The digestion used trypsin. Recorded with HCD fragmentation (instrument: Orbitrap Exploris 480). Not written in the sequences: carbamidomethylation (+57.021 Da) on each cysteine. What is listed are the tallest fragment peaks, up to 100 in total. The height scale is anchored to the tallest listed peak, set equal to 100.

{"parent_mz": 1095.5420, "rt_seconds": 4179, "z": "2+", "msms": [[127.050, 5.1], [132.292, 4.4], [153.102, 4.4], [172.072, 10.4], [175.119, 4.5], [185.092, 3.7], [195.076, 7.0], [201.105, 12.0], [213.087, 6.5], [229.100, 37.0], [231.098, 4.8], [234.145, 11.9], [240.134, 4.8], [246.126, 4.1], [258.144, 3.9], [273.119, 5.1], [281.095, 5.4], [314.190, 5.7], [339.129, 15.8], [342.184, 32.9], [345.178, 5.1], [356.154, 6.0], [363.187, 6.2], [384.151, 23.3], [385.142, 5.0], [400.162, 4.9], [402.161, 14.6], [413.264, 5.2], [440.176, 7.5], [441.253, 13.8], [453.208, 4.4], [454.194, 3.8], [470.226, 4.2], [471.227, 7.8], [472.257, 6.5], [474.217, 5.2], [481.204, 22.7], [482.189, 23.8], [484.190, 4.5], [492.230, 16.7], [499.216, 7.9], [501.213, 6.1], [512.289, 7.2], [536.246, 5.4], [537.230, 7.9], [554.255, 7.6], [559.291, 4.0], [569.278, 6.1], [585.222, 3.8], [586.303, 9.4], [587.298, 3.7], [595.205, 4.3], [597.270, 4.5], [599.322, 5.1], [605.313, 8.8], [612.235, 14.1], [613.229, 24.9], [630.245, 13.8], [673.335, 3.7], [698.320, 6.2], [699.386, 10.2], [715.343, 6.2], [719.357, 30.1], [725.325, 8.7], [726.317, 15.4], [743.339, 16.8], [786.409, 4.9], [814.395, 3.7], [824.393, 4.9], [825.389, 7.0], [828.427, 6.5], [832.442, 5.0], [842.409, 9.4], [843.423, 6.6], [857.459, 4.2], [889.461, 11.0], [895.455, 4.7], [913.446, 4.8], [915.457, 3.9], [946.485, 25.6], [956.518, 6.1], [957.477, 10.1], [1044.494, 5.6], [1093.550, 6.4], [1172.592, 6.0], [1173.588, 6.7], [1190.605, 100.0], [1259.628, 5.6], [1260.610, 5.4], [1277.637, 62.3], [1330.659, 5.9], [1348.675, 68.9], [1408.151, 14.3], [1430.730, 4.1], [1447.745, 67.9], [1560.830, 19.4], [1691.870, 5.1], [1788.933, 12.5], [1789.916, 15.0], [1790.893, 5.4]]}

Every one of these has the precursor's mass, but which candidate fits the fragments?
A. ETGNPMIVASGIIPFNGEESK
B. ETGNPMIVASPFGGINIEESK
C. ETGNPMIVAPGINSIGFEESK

ETGNPMIVASPFGGINIEESK, labeled B. Matching b and y ions: 17 for A, 22 for B and 16 for C.

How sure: 99%
Ions assigned:
internal GN: 172.07
internal SP: 185.09
internal PM-CO: 201.11
b2-H2O: 213.09
internal PM: 229.10
b2: 231.10
y2: 234.15
internal VAS-H2O: 240.13
internal VAS: 258.14
internal TGN: 273.12
internal PMI: 342.18
y3-H2O: 345.18
y3: 363.19
b4-H2O: 384.15
internal GNPM: 400.16
b4: 402.16
internal PMIV: 441.25
internal PFGGI: 472.26
y4-H2O: 474.22
b5-H2O: 481.20
b5-NH3: 482.19
y4: 492.23
b5: 499.22
internal PMIVA: 512.29
y5-H2O: 587.30
internal PMIVAS: 599.32
y5: 605.31
b6-NH3: 613.23
a7: 715.34
y6: 719.36
b7-H2O: 725.33
b7-NH3: 726.32
b7: 743.34
b8-H2O: 824.39
b8-NH3: 825.39
y7: 832.44
b8: 842.41
y8: 889.46
b9: 913.45
y9: 946.49
y10: 1093.55
y11-H2O: 1172.59
y11-NH3: 1173.59
y11: 1190.61
y12-H2O: 1259.63
y12-NH3: 1260.61
y12: 1277.64
y13-H2O: 1330.66
y13: 1348.68
y14: 1447.75
y15: 1560.83
y16: 1691.87
y17: 1788.93